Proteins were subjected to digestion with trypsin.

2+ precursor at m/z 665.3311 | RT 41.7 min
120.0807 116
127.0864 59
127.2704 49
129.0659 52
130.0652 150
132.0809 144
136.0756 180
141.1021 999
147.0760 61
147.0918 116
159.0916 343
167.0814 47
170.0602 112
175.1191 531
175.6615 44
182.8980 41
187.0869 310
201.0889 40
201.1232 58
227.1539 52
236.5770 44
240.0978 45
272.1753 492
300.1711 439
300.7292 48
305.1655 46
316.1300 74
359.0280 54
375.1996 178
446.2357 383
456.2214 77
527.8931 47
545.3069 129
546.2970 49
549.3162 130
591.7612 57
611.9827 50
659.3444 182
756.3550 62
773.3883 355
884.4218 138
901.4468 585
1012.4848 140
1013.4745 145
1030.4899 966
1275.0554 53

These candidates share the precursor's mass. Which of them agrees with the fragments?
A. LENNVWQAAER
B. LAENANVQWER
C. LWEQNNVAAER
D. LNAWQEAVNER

C, that is, LWEQNNVAAER.

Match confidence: 99%
Ions assigned:
- 175.1191: y1
- 375.1996: y3
- 446.2357: y4
- 545.3069: y5
- 659.3444: y6
- 773.3883: y7
- 901.4468: y8
- 1030.4899: y9
- 300.1711: b2
- 884.4218: b7
- 756.3550: y7-NH3
- 1012.4848: y9-H2O
- 1013.4745: y9-NH3
- 272.1753: a2
- 201.0889: int. AE
- 316.1300: int. WE
- 456.2214: int. QNNV
- 159.0916: imm. W